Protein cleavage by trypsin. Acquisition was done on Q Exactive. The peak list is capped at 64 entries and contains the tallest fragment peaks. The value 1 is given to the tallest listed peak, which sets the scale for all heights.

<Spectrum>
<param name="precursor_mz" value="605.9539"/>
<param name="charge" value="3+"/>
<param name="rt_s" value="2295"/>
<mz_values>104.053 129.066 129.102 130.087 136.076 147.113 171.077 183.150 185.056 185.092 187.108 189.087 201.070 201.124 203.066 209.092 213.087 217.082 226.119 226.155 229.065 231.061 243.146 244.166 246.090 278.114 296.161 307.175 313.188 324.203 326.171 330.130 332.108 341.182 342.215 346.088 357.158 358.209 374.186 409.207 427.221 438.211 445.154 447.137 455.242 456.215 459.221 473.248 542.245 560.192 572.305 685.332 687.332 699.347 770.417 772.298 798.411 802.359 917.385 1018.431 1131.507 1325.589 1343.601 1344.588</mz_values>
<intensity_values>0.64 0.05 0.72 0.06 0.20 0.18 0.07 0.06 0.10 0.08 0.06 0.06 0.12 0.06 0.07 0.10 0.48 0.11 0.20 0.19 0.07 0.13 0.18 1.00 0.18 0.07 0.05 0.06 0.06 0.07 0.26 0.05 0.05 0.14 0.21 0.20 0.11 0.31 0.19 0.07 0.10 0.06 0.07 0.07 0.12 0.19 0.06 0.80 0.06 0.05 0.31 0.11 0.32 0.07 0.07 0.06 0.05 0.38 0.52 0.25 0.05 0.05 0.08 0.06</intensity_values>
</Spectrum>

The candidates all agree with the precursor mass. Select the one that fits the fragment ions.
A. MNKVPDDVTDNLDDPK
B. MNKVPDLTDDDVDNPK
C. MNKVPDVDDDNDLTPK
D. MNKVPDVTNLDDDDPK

B fits best. Compare the matched b and y ions: 9 for A, 15 for B, 9 for C and 8 for D.

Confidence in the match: confident
Marked peaks:
104.053  immonium M
129.102  y1-H2O
130.087  y1-NH3
147.113  y1
185.092  int(PD-CO)
189.087  int(TD-CO)
203.066  int(DD-CO)
213.087  int(PD)
217.082  int(TD)
226.155  y2-H2O
229.065  b2-NH3
231.061  int(DD)
243.146  int(NK)
244.166  y2
246.090  b2
326.171  int(PDL)
330.130  int(DDV)
332.108  int(TDD)
341.182  y3-NH3
342.215  int(NKV)
346.088  int(DDD)
357.158  b3-NH3
358.209  y3
374.186  b3
427.221  int(PDLT)
445.154  int(DDDV)
447.137  int(TDDD)
455.242  b4-H2O
456.215  y4-NH3
473.248  b4
542.245  int(PDLTD)
572.305  y5
685.332  b6
687.332  y6
770.417  a7
798.411  b7
802.359  y7
917.385  y8
1018.431  y9
1131.507  y10
1325.589  b12-H2O
1343.601  b12